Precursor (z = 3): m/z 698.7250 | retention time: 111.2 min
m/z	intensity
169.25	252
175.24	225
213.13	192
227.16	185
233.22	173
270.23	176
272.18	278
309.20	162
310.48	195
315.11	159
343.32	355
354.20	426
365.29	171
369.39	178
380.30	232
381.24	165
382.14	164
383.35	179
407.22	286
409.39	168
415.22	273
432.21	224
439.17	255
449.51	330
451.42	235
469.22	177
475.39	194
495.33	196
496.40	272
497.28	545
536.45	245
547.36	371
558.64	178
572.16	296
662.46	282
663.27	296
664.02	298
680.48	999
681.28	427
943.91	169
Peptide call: AAGGSVTVVPIPPADVVAAFAGK
Probability: 60%
Observed mass: 2093.153 Da
Peaks accounted for: a6 at 415.22, y6-17 at 547.36, y12^2 at 572.16, y7 at 663.27

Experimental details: Protease for the digest: trypsin. Frag. method: HCD. The fragment scans are low resolution (about ±0.5 m/z).